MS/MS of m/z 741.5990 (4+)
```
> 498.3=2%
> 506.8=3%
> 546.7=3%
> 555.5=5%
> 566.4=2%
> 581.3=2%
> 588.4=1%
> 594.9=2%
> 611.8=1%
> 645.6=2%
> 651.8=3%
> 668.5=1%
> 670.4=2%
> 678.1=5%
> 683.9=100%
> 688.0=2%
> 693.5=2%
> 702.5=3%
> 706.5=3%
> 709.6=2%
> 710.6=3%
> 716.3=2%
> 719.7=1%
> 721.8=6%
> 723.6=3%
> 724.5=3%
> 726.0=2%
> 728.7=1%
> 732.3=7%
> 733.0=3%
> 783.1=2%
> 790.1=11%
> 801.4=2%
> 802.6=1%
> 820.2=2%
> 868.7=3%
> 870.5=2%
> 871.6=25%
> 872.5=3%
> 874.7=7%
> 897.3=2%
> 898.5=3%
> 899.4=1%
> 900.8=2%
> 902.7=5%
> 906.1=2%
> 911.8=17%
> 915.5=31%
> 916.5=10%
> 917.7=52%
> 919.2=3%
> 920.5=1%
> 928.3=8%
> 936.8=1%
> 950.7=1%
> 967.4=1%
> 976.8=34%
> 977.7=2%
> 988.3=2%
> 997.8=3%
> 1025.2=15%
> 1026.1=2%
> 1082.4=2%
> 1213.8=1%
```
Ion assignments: 732.3 = y14²⁺, 790.1 = y15²⁺, 871.6 = y16²⁺, 976.8 = y18²⁺, 1025.2 = y19²⁺, 683.9 = y19³⁺, 917.7 = y25³⁺, 801.4 = b7, 915.5 = b8, 506.8 = b9²⁺, 897.3 = b8-H2O, 911.8 = y25-H2O³⁺ or y25-NH3³⁺, 916.5 = b8+i
Best candidate: (+57.02)-GVEYHSANPPLYDSSTFHQTSLGGDVK (tentative); or GVEYH(+57.02)SANPPLYDSSTFHQTSLGGDVK (speculative)

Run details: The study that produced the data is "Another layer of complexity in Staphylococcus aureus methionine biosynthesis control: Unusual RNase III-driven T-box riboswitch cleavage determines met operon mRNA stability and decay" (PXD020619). Sample: Staphylococcus aureus subsp. aureus str. Newman. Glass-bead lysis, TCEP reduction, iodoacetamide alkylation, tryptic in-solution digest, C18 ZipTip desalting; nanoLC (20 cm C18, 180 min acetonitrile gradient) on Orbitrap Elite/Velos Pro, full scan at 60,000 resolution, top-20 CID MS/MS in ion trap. The digesting enzyme was trypsin. The spectra were recorded with CID fragmentation. Fragment m/z values are accurate only to about 0.5.